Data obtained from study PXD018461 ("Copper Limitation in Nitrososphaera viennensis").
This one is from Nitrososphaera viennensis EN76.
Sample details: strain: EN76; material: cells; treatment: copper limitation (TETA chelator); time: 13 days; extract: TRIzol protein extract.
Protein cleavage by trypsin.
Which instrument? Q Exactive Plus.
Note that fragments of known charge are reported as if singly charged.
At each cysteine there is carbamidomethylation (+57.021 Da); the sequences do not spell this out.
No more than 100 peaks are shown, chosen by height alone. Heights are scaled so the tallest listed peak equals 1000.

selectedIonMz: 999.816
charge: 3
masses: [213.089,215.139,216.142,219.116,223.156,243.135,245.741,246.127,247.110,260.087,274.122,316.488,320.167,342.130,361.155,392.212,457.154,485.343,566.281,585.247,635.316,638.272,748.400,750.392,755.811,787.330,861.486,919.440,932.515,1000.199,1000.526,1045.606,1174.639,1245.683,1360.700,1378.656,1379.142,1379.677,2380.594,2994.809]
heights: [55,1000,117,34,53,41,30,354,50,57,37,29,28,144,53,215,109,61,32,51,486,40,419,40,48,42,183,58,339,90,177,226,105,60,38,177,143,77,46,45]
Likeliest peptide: EIPDEDKAMMYGEKDAEIAIIGWGSTK [0.90]
Modifications: none
Elemental formula: C131H205N31O45S2
Calculated monoisotopic mass: 2996.4147 Da
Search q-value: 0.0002
Organism: Nitrososphaera viennensis
Order taken from the database: E1-I2, P3-K14, G22-W23, G24-K27
Marked peaks:
  213.089 internal PD
  215.139 a2
  216.142 a2+i
  243.135 b2
  342.130 internal PDE
  392.212 y4
  457.154 internal PDED
  585.247 internal PDEDK
  635.316 y6
  748.400 y7
  861.486 y8
  932.515 y9
  1045.606 y10
  1174.639 y11
  1245.683 y12
  1360.700 y13